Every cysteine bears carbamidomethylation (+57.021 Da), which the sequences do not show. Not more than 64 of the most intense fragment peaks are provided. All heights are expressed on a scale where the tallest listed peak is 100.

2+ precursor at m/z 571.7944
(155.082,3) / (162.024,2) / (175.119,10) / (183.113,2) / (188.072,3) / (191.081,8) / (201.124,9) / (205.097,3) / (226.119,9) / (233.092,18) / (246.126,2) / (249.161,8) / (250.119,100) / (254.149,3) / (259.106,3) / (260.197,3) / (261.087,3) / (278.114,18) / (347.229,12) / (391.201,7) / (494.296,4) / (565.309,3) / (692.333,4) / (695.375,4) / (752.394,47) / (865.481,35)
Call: NYLGSNFSLK
Posterior probability: 0.99
Calculated mass: 1141.5768 Da; Backbone bonds with an ion: 6 of 9; Neutral mass: 1141.574 Da; Order taken from the database: N1-Y2, S5-N6, L9-K10
Marked peaks:
mz,ion
183.113,int. SL-H2O
201.124,int. SL
250.119,a2
259.106,int. GSN
260.197,y2
261.087,b2-NH3
278.114,b2
347.229,y3
391.201,b3
494.296,y4
695.375,y6
752.394,y7
865.481,y8

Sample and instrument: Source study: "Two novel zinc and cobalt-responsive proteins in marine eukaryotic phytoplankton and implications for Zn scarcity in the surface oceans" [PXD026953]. Recorded for this sample: organism: Thalassiosira pseudonana; strain: CCMP1335; material: whole cells; treatment: cobalt added (no zinc); time: log phase; medium: EDTA-buffered trace metal seawater medium. For digestion, trypsin was used. Spectra from Q Exactive.